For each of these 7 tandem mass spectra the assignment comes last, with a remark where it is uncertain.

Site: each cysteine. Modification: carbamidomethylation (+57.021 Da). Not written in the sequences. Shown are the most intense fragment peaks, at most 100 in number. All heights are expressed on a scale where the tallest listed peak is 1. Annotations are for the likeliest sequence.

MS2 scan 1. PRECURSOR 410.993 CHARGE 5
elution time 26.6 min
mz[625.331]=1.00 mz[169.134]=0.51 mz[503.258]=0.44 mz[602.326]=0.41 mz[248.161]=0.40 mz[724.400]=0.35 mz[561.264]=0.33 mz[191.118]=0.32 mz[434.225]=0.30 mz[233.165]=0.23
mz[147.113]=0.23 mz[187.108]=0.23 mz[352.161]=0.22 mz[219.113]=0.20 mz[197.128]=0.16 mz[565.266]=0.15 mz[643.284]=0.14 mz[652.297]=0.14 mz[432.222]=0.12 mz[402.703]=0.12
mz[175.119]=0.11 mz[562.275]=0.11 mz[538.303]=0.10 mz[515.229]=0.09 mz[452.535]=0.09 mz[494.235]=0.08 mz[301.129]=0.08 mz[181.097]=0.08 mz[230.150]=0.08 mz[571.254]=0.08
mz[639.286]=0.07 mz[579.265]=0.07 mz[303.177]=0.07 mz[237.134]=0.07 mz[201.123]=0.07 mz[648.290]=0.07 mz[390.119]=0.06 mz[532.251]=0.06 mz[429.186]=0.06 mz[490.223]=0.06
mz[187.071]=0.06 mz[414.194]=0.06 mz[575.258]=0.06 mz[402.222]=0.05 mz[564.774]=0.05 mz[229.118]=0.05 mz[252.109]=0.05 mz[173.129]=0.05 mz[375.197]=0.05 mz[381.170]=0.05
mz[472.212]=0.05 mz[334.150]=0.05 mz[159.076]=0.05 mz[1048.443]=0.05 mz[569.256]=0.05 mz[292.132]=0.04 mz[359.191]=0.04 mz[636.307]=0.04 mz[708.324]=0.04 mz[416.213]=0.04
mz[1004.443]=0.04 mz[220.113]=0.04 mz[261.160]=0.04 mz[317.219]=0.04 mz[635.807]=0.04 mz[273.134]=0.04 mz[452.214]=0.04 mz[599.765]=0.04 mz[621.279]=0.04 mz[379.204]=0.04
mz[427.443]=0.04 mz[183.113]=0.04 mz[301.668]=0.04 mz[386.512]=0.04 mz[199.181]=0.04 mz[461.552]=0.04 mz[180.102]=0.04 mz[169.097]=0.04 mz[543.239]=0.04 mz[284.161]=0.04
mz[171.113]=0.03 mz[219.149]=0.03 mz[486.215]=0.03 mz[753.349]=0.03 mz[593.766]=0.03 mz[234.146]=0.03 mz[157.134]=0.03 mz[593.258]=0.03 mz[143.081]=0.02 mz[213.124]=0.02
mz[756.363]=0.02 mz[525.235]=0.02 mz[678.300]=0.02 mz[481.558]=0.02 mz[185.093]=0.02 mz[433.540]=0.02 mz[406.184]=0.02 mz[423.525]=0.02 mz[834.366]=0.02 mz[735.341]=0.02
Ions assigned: 147.113 [y1 +K], 248.161 [y2 +T], 434.225 [y4 +GE], 565.266 [y5 +M], 652.297 [y6 +S], 753.349 [y7 +T], 1004.443 [y9 +NH], 571.254 [y10^2 +H], 381.170 [y10^3], 599.765 [y11^2 +G], 648.290 [y12^2 +P], 575.258 [y15^3 +HYQ], 229.118 [b2 +LD], 756.363 [b6], 433.540 [b11^3], 230.150 [y2-18], 359.191 [y3-18], 180.102 [y3-18^2], 416.213 [y4-18], 735.341 [y7-18], 639.286 [y12-18^2], 201.123 [a2], 352.161 [internal DVH], 406.184 [internal PGHN], 429.186 [internal HYQ], 515.229 [internal DVHY], 543.239 [internal PGHNH]
Best hit: LDVHYQPGHNHTSMGETK
Assignment confidence: confident, 99%
Next best: none
Formula: C87H131N27O29S | Order not shown by the fragments: L1-D2, H4-Q6, N10-H11, G15-E16

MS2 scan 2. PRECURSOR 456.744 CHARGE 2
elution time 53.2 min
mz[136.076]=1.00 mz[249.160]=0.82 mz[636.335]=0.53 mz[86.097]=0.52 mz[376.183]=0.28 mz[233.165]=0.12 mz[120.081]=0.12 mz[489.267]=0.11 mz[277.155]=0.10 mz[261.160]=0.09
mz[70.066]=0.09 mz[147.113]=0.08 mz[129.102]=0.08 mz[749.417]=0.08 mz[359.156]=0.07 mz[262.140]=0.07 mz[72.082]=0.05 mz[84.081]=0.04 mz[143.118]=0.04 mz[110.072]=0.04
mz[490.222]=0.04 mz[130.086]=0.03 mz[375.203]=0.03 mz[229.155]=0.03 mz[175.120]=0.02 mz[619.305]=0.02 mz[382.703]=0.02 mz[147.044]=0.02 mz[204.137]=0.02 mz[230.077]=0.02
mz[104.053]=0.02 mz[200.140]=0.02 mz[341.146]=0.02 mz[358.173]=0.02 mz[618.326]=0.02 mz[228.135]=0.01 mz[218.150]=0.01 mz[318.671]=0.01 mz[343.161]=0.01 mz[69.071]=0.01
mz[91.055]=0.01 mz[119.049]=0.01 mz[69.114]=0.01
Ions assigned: 147.113 [y1 +K], 262.140 [y2 +D], 376.183 [y3 +N], 489.267 [y4 +I], 636.335 [y5 +F], 318.671 [y5^2], 749.417 [y6 +I], 277.155 [b2 +YI], 129.102 [y1-18], 130.086 [y1-17], 358.173 [y3-18], 359.156 [y3-17], 618.326 [y5-18], 619.305 [y5-17], 249.160 [a2], 200.140 [internal IN-28], 228.135 [internal IN], 230.077 [internal ND], 233.165 [internal IF-28], 261.160 [internal IF], 343.161 [internal IND], 375.203 [internal FIN], 84.081 [immonium K-17], 86.097 [immonium L/I], 120.081 [immonium F], 136.076 [immonium Y]
Best hit: YIFINDK
Assignment confidence: confident, 99%
Next best: none
Formula: C44H65N9O12 | Order not shown by the fragments: none

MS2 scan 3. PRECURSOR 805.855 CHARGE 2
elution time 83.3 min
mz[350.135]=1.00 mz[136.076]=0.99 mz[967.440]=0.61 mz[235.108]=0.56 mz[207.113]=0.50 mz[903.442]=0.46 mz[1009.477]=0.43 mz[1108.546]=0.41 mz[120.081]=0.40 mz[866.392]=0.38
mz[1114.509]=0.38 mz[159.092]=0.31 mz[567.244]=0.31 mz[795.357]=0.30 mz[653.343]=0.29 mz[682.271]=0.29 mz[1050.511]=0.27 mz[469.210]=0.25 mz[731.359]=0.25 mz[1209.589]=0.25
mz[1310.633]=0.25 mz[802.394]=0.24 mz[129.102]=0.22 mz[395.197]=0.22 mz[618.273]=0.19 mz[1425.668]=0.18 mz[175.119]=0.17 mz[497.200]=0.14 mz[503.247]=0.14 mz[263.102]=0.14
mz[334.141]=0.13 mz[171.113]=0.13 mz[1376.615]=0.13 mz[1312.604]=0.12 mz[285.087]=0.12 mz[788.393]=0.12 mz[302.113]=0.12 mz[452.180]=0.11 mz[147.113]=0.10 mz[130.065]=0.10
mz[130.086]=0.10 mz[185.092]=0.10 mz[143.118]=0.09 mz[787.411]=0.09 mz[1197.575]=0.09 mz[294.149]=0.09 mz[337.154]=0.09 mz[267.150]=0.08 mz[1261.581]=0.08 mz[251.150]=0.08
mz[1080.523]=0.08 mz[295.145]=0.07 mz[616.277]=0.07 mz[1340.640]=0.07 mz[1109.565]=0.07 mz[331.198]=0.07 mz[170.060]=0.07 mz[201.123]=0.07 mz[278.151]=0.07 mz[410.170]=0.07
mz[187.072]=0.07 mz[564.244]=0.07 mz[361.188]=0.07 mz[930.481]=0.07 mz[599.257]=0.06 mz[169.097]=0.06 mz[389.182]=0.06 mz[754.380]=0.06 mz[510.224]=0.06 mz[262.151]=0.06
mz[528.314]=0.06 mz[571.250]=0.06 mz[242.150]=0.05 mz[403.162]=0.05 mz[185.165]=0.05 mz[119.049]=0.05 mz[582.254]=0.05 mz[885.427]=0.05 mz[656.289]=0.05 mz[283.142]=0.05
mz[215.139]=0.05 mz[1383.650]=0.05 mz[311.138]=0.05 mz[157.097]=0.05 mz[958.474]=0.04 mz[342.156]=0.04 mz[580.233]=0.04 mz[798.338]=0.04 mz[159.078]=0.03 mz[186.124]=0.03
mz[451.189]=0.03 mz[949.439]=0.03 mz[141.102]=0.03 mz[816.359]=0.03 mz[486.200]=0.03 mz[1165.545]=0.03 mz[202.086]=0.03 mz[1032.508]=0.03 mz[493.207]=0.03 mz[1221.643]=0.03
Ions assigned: 147.113 [y1 +K], 294.149 [y2 +M[Oxidation]], 395.197 [y3 +T], 510.224 [y4 +D], 567.244 [y5 +G], 682.271 [y6 +D], 795.357 [y7 +I], 866.392 [y8 +A], 967.440 [y9 +T], 1114.509 [y10 +F], 1261.581 [y11 +F], 1376.615 [y12 +D], 235.108 [b2 +YA], 350.135 [b3 +D], 497.200 [b4 +F], 816.359 [b7 +FTA], 129.102 [y1-18], 130.086 [y1-17], 331.198 [y3-64], 503.247 [y5-64], 618.273 [y6-64], 731.359 [y7-64], 802.394 [y8-64], 903.442 [y9-64], 949.439 [y9-18], 1050.511 [y10-64], 1197.575 [y11-64], 1312.604 [y12-64], 1383.650 [y13-64], 798.338 [b7-18], 207.113 [a2], 469.210 [a4], 159.078 [internal AD-28], 187.072 [internal AD], 263.102 [internal DF], 267.150 [internal FF-28], 295.145 [internal FF], 334.141 [internal ADF], 410.170 [internal DFF], 120.081 [immonium F], 136.076 [immonium Y]
Best hit: YADFFTAIDGDTM[Oxidation]K
Assignment confidence: confident, 99%
Next best: none
Formula: C72H103N15O25S | Order not shown by the fragments: Y1-A2

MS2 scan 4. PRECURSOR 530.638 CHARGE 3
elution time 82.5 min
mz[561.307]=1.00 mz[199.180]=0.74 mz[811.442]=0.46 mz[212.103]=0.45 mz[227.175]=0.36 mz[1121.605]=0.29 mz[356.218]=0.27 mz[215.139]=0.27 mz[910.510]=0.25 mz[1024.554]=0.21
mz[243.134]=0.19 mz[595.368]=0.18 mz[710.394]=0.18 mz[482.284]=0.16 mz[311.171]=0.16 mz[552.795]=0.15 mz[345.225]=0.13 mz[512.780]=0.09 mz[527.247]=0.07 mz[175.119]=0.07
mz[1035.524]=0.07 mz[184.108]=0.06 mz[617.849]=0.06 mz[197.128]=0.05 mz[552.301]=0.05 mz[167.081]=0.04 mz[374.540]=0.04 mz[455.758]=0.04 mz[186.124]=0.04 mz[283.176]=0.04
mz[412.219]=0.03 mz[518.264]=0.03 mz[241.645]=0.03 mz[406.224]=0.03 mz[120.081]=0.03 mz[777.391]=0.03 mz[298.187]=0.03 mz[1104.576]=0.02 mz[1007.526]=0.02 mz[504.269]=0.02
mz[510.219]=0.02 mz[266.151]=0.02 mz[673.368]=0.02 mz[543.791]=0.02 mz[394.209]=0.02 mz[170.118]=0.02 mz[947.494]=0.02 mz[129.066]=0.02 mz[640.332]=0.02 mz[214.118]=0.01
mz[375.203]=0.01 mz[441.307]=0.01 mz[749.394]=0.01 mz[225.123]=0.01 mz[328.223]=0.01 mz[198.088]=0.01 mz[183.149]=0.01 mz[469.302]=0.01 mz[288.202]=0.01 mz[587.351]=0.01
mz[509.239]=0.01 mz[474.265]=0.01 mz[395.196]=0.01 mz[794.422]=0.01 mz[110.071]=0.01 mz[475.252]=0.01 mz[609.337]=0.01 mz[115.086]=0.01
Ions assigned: 175.119 [y1 +R], 288.202 [y2 +L], 345.225 [y3 +G], 482.284 [y4 +H], 241.645 [y4^2], 595.368 [y5 +I], 298.187 [y5^2], 710.394 [y6 +D], 811.442 [y7 +T], 406.224 [y7^2], 910.510 [y8 +V], 455.758 [y8^2], 1024.554 [y9 +N], 512.780 [y9^2], 1121.605 [y10 +P], 561.307 [y10^2], 617.849 [y11^2 +I], 227.175 [b2 +II], 356.218 [b3 +E], 469.302 [b4 +I], 794.422 [y7-17], 1007.526 [y9-17], 504.269 [y9-17^2], 1104.576 [y10-17], 552.301 [y10-18^2], 552.795 [y10-17^2], 609.337 [y11-17^2], 673.368 [y12-18^2], 199.180 [a2], 328.223 [a3], 441.307 [a4], 184.108 [internal PN-28], 186.124 [internal NV-28], 212.103 [internal PN], 214.118 [internal NV], 215.139 [internal IE-28], 225.123 [internal IE-18], 243.134 [internal IE], 311.171 [internal PNV], 412.219 [internal PNVT], 527.247 [internal PNVTD], 640.332 [internal PNVTDI], 110.071 [immonium H]
Best hit: IIEIPNVTDIHGLR
Assignment confidence: confident, 99%
Next best: none
Formula: C71H120N20O21 | Order not shown by the fragments: none

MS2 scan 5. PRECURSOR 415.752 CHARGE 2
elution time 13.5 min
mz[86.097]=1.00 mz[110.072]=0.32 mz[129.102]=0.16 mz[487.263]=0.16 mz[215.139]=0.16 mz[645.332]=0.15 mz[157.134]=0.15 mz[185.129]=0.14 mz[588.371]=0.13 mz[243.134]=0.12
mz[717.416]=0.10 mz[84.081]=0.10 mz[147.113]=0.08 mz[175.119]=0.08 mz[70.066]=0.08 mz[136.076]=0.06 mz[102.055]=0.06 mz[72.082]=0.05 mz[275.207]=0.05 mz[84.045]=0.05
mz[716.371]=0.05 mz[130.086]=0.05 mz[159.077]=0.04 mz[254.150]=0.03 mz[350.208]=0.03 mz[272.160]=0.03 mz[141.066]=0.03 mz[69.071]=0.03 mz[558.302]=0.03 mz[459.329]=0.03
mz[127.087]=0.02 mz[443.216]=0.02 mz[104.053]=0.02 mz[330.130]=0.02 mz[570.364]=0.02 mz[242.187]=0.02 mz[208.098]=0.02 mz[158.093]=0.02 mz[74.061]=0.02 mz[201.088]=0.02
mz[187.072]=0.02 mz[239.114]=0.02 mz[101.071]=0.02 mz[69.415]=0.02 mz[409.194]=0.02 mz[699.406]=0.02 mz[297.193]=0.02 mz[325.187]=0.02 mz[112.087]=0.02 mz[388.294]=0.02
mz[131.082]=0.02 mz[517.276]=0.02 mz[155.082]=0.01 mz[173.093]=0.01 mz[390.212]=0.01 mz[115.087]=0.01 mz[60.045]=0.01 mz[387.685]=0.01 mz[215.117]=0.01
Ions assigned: 147.113 [y1 +K], 275.207 [y2 +K], 388.294 [y3 +I], 459.329 [y4 +A], 588.371 [y5 +E], 717.416 [y6 +E], 243.134 [b2 +IE], 443.216 [b4 +EA], 129.102 [y1-18], 130.086 [y1-17], 570.364 [y5-18], 699.406 [y6-18], 350.208 [y6-18^2], 215.139 [a2], 157.134 [internal AI-28], 173.093 [internal EA-28], 185.129 [internal AI], 201.088 [internal EA], 242.187 [internal IK], 330.130 [internal EEA], 84.045 [immonium E-18], 84.081 [immonium K-17], 86.097 [immonium L/I], 102.055 [immonium E]
Best hit: IEEAIKK
Assignment confidence: confident, 99%
Next best: none
Formula: C37H67N9O12 | Order not shown by the fragments: none

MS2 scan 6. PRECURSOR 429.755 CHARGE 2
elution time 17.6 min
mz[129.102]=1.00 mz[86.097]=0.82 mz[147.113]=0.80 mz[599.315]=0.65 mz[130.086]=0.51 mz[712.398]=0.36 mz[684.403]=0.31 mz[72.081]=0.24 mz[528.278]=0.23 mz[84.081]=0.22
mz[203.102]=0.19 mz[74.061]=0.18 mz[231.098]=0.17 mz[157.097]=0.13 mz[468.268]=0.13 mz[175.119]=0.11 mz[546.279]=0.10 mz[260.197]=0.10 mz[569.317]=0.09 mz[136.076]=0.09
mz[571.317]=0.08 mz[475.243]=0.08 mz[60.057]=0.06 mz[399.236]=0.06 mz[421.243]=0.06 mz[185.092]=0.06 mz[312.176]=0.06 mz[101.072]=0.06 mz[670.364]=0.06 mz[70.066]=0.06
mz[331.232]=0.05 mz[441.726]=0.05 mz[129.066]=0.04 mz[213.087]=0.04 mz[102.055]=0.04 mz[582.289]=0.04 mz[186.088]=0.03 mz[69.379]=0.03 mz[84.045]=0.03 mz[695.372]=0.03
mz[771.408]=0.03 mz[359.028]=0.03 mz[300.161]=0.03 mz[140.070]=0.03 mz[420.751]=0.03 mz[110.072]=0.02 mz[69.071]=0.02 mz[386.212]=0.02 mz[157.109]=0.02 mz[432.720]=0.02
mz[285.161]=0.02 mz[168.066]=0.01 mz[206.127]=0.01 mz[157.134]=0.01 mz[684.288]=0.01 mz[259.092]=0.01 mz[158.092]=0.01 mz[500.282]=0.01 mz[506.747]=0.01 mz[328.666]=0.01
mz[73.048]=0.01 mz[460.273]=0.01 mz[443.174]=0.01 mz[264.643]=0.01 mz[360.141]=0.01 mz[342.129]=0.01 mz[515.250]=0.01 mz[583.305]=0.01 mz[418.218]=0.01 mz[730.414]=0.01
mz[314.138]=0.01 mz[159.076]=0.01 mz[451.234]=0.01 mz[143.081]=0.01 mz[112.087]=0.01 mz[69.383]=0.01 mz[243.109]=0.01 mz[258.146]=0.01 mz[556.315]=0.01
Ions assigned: 147.113 [y1 +K], 260.197 [y2 +I], 331.232 [y3 +A], 460.273 [y4 +E], 399.236 [b3 +RIE], 528.278 [b4 +E], 264.643 [b4^2], 599.315 [b5 +A], 300.161 [b5^2], 712.398 [b6 +I], 129.102 [y1-18], 130.086 [y1-17], 582.289 [b5-17], 695.372 [b6-17], 500.282 [a4], 571.317 [a5], 684.403 [a6], 420.751 [prec-18^2], 421.243 [prec-17^2], 231.098 [internal EE-28], 259.092 [internal EE], 84.045 [immonium E-18], 84.081 [immonium K-17], 86.097 [immonium L/I], 102.055 [immonium E], 112.087 [immonium R-17]
Best hit: RIEEAIK
Assignment confidence: leaning, 80%
Next best: none
Probably mixed in: GVTEETTTGVHR (3+, m/z 429.55): 157.097 [b2], 175.119 [y1], 258.146 [b3], 312.176 [y2], 468.268 [y4], 569.317 [y5], 670.364 [y6], 771.408 [y7]

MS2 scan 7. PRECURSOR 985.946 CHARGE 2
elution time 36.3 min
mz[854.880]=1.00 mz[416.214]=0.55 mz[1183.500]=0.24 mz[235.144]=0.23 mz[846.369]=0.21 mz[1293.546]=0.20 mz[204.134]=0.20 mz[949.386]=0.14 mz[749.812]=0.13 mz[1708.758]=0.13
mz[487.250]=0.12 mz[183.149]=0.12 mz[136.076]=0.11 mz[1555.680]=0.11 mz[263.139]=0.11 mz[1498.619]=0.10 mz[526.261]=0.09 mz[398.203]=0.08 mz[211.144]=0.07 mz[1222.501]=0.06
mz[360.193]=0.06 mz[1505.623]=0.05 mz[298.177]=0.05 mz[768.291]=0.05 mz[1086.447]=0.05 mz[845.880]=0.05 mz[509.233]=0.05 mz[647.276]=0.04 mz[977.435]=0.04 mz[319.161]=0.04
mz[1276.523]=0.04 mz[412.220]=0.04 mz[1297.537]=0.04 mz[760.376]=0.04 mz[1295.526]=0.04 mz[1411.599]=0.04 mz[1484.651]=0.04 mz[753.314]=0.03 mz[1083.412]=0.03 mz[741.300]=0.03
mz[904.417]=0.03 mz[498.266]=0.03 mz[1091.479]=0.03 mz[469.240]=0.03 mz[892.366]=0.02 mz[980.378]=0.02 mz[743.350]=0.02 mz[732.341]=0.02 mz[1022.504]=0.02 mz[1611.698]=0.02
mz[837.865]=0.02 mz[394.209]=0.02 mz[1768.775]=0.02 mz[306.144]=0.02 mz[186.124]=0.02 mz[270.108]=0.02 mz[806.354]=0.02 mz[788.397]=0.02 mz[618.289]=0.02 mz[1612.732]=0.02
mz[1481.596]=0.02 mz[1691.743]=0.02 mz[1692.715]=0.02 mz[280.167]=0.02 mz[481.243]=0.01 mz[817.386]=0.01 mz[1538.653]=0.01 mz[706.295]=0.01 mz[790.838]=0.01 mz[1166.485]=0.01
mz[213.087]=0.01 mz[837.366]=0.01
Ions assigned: 204.134 [y2 +GK], 319.161 [y3 +D], 416.214 [y4 +P], 487.250 [y5 +A], 618.289 [y6 +M], 732.341 [y7 +N], 892.366 [y8 +C], 949.386 [y9 +G], 1086.447 [y10 +H], 1183.500 [y11 +P], 1297.537 [y12 +N], 706.295 [y13^2 +N], 1498.619 [y14 +S], 749.812 [y14^2], 1611.698 [y15 +I], 806.354 [y15^2], 1708.758 [y16 +P], 854.880 [y16^2], 904.417 [y17^2 +V], 263.139 [b2 +YV], 360.193 [b3 +P], 788.397 [b7], 1022.504 [b9 +PH], 1484.651 [b13], 1555.680 [b14 +A], 186.124 [y2-18], 398.203 [y4-18], 469.240 [y5-18], 1481.596 [y14-17], 741.300 [y14-17^2], 845.880 [y16-18^2], 846.369 [y16-17^2], 1538.653 [b14-17], 235.144 [a2], 977.435 [prec-17^2], 183.149 [internal PI-28], 211.144 [internal PI], 213.087 [internal PD], 270.108 [internal PDG], 280.167 [internal PIS-18], 298.177 [internal PIS], 412.220 [internal PISN], 526.261 [internal PISNN], 136.076 [immonium Y]
Best hit: YVPISNNPHGCNMAPDGK
Assignment confidence: confident, 99%
Next best: none
Formula: C83H127N25O27S2 | Order not shown by the fragments: G17-K18

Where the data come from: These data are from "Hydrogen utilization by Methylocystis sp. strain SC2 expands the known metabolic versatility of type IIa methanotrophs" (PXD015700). Source organism: Methylocystis hydrogenophila. The study tests whether the type IIa methanotroph Methylocystis sp. strain SC2 can use hydrogen together with methane to raise biomass and protein yield. Cultures were grown at different CH4/O2 ratios with or without added H2, and their proteomes were compared by label-free proteomics. Enzymatic digestion was performed using trypsin. Spectrometer: Q Exactive.